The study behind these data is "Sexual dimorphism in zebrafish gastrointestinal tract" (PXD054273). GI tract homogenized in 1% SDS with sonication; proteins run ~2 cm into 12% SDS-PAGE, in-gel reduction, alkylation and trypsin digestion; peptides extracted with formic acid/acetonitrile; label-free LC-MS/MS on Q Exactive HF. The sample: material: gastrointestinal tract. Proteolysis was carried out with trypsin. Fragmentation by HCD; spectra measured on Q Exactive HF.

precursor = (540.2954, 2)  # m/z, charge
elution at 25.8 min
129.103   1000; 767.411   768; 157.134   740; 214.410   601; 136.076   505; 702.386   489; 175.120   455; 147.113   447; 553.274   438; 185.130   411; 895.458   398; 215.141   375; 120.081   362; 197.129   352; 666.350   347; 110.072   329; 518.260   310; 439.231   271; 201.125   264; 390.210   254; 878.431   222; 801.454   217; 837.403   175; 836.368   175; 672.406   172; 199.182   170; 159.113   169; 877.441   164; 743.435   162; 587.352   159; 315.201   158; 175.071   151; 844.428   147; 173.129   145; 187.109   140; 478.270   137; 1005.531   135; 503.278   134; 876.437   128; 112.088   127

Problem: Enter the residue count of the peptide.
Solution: Residues: 9.

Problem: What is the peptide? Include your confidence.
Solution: ALQTLYTNR - 0.99

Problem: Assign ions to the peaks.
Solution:
175.120  y1
390.210  y3
553.274  y4
666.350  y5
767.411  y6
895.458  y7
185.130  b2
877.441  y7-H2O
878.431  y7-NH3
439.231  y7-H2O^2
157.134  a2
197.129  TL-H2O internal
215.141  TL internal
112.088  immonium R-NH3
136.076  immonium Y

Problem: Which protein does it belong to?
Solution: Cohesin subunit SA-1 (stag1b, A0ACD6B6N8), residues 349 to 357.